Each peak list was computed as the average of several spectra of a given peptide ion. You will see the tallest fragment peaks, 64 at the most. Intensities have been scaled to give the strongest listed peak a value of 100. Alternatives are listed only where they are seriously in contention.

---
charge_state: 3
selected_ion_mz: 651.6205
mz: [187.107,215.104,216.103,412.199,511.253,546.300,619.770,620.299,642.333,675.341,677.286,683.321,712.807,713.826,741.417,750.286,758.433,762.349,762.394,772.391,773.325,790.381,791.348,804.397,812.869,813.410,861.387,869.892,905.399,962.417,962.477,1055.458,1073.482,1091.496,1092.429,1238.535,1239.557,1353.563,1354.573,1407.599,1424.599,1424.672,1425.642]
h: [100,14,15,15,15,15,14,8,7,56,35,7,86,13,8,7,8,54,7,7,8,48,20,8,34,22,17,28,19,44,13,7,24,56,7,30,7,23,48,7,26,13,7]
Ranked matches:
  DVNTVADFEGDDEENKR: secure, 99%
Elemental formula: C79H121N23O35 | Explained intensity: 79% | Bonds covered: 12 of 16 | Order not fixed by the main ion series: D1-V2, E14-R17
Fragment ions: a2 = 187.107; b2 = 215.104; internal-NT = 216.103; b4-18 = 412.199; b5-18 = 511.253; y4 = 546.300; y10(2+) = 619.770; y5 = 675.341; y11(2+) = 677.286; y12(2+) = 712.807; y13(2+) = 762.349; y6-18 = 772.391; y6-17 = 773.325; y6 = 790.381; y14(2+) = 812.869; y15-17(2+) = 861.387; y15(2+) = 869.892; y7 = 905.399; y8 = 962.417; y9-18 = 1073.482; y9 = 1091.496; y10 = 1238.535; y10 isotope = 1239.557; y11 = 1353.563; b13 = 1407.599; y12 = 1424.599

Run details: Sample source (organism): Zea mays. Fragmentation by CID.